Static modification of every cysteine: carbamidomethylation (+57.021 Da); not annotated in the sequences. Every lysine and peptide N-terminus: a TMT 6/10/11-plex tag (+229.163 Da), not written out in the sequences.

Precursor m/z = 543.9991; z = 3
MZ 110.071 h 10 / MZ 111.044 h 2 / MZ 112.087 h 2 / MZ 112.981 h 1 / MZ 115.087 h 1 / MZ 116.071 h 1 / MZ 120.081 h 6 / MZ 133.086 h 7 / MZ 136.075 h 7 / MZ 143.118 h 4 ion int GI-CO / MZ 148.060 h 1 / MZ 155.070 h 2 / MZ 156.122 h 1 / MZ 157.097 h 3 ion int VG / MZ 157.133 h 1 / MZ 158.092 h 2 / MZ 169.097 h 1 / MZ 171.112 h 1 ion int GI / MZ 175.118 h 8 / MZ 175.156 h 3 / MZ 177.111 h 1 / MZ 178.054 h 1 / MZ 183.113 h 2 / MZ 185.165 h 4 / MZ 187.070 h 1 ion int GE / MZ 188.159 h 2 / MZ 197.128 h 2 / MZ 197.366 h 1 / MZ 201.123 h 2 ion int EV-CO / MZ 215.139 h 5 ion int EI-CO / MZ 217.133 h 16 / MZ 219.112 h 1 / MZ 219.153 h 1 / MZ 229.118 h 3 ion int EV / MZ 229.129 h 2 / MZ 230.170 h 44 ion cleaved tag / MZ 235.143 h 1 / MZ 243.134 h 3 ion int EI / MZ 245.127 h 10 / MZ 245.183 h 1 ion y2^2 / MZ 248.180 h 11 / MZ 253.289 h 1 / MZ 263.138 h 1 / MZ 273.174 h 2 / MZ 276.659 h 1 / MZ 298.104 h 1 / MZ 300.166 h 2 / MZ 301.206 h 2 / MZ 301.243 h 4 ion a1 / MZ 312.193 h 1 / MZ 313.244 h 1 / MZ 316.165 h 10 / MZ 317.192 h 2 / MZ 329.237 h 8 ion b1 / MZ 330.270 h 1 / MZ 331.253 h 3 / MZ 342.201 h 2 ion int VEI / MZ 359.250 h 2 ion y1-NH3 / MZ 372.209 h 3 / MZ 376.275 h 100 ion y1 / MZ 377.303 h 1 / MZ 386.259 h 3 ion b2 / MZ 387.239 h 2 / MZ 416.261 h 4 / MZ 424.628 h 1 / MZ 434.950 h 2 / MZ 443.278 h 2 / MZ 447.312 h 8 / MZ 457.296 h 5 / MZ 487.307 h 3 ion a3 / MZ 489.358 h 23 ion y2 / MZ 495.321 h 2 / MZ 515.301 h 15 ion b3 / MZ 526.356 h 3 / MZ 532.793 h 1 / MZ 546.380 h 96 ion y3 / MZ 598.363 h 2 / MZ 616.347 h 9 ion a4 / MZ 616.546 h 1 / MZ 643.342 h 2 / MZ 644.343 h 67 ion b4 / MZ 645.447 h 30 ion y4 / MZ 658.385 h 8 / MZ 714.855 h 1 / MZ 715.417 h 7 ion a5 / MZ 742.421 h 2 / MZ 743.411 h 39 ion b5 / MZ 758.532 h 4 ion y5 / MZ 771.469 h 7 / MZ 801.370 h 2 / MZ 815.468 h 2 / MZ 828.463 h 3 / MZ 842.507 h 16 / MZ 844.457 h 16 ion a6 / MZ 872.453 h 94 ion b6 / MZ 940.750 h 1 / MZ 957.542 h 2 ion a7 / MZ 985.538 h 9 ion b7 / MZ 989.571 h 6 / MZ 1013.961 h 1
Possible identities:
1. VGEEVEIVGIK	very high
PTMs: only the fixed ones
Formula: C68[13C]8H130N14[15N]2O22
Theoretical neutral mass: 1628.9755 Da
Precursor error: +0.0 ppm
Explained intensity: 73%
Bond coverage: 10 of 10
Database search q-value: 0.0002
Residues the ladder does not order: none

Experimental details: The digestion used trypsin.